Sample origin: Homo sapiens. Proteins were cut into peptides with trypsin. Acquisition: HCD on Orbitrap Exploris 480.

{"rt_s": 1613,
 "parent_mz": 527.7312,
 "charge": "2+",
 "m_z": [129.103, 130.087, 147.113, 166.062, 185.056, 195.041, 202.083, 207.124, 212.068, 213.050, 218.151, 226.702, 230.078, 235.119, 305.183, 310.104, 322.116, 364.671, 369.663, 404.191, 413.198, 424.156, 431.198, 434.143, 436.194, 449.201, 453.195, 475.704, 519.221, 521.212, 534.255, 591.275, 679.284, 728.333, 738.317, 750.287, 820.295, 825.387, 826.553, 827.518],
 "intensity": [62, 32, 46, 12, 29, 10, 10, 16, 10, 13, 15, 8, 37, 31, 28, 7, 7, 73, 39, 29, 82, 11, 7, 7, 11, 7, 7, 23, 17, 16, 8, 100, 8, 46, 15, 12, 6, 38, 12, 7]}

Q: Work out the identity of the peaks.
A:
129.103 y_1-H2O
130.087 y_1-NH3
147.113 y_1
202.083 a_2
207.124 internal-PH-CO
212.068 b_2-H2O
213.050 b_2-NH3
218.151 y_2
230.078 b_2
235.119 internal-PH
305.183 y_3
310.104 b_3-NH3
364.671 y_7^2
404.191 y_8-H2O^2
413.198 y_8^2
424.156 internal-HGND
519.221 prec-NH3^2
521.212 b_5
534.255 y_5
591.275 y_6
728.333 y_7
750.287 b_7
820.295 b_8-NH3
825.387 y_8

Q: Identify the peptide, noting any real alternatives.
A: DNPHGNDSAK
ID confidence: very strong, 99%

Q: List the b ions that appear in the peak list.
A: b2, b5 and b7.

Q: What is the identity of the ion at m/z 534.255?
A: The ion observed at m/z 534.255 is y_5. It represents the last 5 residues (NDSAK), charge 1+.